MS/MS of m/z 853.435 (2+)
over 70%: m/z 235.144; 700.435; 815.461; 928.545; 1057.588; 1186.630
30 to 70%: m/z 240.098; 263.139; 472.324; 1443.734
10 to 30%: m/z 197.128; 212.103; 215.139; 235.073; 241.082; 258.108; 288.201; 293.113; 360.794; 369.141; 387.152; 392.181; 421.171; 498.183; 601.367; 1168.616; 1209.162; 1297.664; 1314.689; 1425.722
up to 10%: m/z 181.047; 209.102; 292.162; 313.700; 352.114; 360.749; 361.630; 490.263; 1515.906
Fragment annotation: a2 = 235.144 | EQ-18 internal = 240.098 | EQ internal = 258.108 | b2 = 263.139 | y2 = 288.201 | YE internal = 293.113 | EQE-18 internal = 369.141 | EQE internal = 387.152 | b3 = 392.181 | YEQ internal = 421.171 | y4 = 472.324 | y5 = 601.367 | y6 = 700.435 | y7 = 815.461 | y8 = 928.545 | y9 = 1057.588 | y10-18 = 1168.616 | y10 = 1186.630 | y11-17 = 1297.664 | y11 = 1314.689 | y12-18 = 1425.722 | y12 = 1443.734
Proposed sequence: VYEQEEIDVEAIIR
Est. probability: 99%
Modified residues: none
Elemental formula: C75H120N18O27
Intensity explained: 84%
Backbone bonds with an ion: 10 of 13
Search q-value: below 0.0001
Protein: Adenylosuccinate synthetase (purA, Q8KAK6)
Residues: 186-199
Protein's organism: Chlorobaculum tepidum
Neutral mass: 1704.855 Da

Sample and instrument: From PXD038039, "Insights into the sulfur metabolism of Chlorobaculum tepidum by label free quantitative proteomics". The sample material stems from Chlorobaculum tepidum TLS. The digesting enzyme was trypsin. Fragmented by HCD.